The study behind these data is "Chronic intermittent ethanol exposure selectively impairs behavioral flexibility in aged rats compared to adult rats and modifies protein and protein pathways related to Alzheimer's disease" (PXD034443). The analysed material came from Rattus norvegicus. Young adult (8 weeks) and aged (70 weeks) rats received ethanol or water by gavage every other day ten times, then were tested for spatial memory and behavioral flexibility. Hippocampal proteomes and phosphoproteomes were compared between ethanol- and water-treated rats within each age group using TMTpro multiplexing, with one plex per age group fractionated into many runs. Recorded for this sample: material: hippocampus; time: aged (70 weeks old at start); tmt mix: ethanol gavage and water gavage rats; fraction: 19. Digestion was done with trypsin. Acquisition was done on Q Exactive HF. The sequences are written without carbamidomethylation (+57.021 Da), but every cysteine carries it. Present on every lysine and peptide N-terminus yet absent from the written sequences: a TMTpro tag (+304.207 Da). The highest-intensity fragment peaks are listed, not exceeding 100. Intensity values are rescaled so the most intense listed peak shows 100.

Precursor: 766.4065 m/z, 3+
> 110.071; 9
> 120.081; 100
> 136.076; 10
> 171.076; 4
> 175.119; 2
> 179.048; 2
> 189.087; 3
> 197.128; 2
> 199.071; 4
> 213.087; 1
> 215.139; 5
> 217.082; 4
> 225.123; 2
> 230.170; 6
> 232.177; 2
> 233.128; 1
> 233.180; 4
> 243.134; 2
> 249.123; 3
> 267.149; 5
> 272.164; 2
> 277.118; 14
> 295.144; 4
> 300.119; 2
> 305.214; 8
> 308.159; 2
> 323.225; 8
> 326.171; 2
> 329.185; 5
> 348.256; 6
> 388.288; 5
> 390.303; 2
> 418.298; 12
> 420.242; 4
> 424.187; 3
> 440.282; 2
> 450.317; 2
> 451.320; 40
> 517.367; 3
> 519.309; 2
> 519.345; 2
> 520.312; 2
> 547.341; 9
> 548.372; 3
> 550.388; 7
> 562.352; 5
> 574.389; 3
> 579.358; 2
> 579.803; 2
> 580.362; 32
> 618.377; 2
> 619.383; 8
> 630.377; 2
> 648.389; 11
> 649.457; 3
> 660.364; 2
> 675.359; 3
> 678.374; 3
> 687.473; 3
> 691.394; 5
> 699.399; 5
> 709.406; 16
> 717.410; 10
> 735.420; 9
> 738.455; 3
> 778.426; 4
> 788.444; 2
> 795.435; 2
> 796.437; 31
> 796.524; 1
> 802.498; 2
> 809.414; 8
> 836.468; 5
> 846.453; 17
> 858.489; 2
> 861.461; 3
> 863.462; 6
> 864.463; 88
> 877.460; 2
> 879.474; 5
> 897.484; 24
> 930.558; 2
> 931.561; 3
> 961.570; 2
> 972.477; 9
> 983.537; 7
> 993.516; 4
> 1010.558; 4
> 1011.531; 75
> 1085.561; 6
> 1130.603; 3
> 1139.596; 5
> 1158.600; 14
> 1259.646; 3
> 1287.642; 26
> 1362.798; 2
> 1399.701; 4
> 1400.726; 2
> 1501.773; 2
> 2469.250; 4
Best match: LETSEFFELTSEEK
Chance of being right: 0.99
Modifications: only the fixed ones
Formula: C91[13C]14H163N17[15N]4O35
Precursor error: +0.2 ppm
Share of listed intensity explained: 76%
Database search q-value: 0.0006
Protein's organism: Rattus norvegicus
Measured neutral mass: 2296.198 Da
Stretches of unproven order: none
What each peak is: {"120.081": "F immonium", "171.076": "int. TS-H2O", "189.087": "int. TS", "197.128": "int. LT-H2O", "199.071": "int. SE-H2O", "215.139": "int. LT", "217.082": "int. SE", "225.123": "int. EL-H2O", "243.134": "int. EL", "249.123": "int. EF-CO", "267.149": "int. FF-CO", "277.118": "int. EF", "295.144": "int. FF", "305.214": "whole tag", "390.303": "a1", "418.298": "b1", "424.187": "int. EFF", "451.320": "y1", "519.345": "a2", "547.341": "b2", "562.352": "y2-H2O", "580.362": "y2", "630.377": "b3-H2O", "648.389": "b3", "691.394": "y3-H2O", "709.406": "y3", "717.410": "b4-H2O", "735.420": "b4", "778.426": "y4-H2O", "796.437": "y4", "836.468": "a5", "846.453": "b5-H2O", "864.463": "b5", "879.474": "y5-H2O", "897.484": "y5", "983.537": "a6", "993.516": "b6-H2O", "1011.531": "b6", "1130.603": "a7", "1158.600": "b7", "1259.646": "a8", "1287.642": "b8", "1400.726": "b9", "1501.773": "b10"}